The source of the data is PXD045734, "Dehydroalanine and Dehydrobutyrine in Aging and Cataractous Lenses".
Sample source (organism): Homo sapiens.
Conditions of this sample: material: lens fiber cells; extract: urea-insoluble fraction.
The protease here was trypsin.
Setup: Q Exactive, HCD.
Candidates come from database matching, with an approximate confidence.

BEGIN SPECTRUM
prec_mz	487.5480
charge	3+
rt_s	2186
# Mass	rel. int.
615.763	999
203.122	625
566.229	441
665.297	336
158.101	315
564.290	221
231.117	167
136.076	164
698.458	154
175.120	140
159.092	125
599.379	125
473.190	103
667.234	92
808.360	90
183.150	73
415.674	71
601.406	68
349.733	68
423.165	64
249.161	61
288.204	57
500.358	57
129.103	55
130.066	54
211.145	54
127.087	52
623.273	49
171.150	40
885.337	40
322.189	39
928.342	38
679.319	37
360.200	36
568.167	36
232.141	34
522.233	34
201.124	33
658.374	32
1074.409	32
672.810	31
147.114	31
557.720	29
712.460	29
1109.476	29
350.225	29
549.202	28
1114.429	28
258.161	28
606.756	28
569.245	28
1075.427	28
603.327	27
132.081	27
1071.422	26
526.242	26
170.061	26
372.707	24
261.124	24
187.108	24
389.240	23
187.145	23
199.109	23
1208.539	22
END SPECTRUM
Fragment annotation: 175.120 -> y1, 232.141 -> y2, 360.200 -> y3, 564.290 -> y5, 679.319 -> y6, 415.674 -> y7²⁺, 473.190 -> y8²⁺, 566.229 -> y9²⁺, 615.763 -> y10²⁺, 665.297 -> y11²⁺, 231.117 -> b2, 928.342 -> y8-NH3, 1114.429 -> y9-NH3, 557.720 -> y9-NH3²⁺, 606.756 -> y10-H2O²⁺, 203.122 -> a2, 568.167 -> int. WDE[Cation:Na]D, 159.092 -> immonium W
Best hit: MVVWDEDGFQGR with a sodium ion in place of a proton (+21.982 Da) (unlocalised)
ID confidence: fairly confident, 90%
Protein: Beta-crystallin A4 (CRYBA4, P53673)
Position in protein: 14-25
Species: Homo sapiens